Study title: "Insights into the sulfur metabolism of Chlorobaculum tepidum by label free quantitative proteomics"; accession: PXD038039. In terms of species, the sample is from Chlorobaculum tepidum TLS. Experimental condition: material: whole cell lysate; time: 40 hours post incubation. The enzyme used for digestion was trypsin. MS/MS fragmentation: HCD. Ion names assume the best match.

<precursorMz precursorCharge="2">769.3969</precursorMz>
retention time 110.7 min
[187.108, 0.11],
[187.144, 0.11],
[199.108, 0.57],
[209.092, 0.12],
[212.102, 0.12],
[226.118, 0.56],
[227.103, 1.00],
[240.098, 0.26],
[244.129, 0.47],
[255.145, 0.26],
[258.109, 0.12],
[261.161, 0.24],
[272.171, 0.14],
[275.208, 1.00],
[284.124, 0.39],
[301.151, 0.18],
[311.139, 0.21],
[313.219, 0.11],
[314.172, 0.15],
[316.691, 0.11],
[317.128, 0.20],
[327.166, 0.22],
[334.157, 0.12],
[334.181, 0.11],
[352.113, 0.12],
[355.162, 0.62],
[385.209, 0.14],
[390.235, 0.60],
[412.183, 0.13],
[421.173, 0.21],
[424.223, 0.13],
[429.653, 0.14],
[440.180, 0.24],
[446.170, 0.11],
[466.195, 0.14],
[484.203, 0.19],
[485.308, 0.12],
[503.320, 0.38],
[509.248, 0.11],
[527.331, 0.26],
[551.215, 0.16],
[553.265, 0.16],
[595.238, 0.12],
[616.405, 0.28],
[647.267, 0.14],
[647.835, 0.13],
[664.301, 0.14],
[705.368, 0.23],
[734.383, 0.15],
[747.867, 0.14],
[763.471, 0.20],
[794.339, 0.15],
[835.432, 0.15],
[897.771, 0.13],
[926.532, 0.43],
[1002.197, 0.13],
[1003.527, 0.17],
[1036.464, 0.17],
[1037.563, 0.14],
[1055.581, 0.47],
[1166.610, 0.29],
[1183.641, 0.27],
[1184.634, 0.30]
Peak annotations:
275.21  y2 +KK
390.24  y3 +D
503.32  y4 +I
616.41  y5 +L
763.47  y6 +F
926.53  y7 +Y
1055.58  y8 +E
1183.64  y9 +Q
705.37  y11++ +PE
226.12  b3 +AGP
355.16  b4 +E
485.31  y4-H2O
1037.56  y8-H2O
1166.61  y9-NH3
647.84  y10-H2O++
466.20  b5-NH3
595.24  b6-NH3
327.17  a4
284.12  internal GPE
412.18  internal GPEQ
421.17  internal QEY
424.22  internal YFL
440.18  internal EYF
484.20  internal PEQE
553.27  internal EYFL
647.27  internal PEQEY
794.34  internal PEQEYF
Putative peptide: AGPEQEYFLIDKK
Conf.: very high, 99%
Alternative assignments: n/a
Formula: C71H108N16O22 | Monoisotopic mass: 1536.7824 Da | Precursor mass error: -2.1 ppm | Cleavages seen: 10 of 12 | Taxon: Chlorobaculum tepidum | Specificity: one end was not made by the enzyme | Residues whose order the peaks leave open: A1-G2